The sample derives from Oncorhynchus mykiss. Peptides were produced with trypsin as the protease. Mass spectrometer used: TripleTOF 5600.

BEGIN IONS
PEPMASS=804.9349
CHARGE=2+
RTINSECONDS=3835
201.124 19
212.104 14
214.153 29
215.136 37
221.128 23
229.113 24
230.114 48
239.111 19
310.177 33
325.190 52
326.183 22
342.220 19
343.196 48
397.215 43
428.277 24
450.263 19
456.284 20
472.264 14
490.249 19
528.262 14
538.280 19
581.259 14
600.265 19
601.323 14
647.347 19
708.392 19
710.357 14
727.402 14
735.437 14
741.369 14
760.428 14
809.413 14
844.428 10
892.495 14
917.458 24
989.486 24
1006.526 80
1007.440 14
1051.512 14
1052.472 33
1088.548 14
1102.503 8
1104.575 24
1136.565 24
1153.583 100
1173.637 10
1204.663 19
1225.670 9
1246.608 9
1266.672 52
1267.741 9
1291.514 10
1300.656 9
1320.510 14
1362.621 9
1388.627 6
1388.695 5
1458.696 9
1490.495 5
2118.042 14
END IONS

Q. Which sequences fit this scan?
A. ITQLFNSPGLEVYK
Probability correct: 99%

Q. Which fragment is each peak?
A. 310.18 -> y2+, 538.28 -> y4+, 708.39 -> y6+, 1006.53 -> y9+, 1153.58 -> y10+, 1266.67 -> y11+, 215.14 -> b2+, 343.20 -> b3+, 456.28 -> b4+, 989.49 -> y9-NH3+, 1136.57 -> y10-NH3+, 325.19 -> b3-H2O+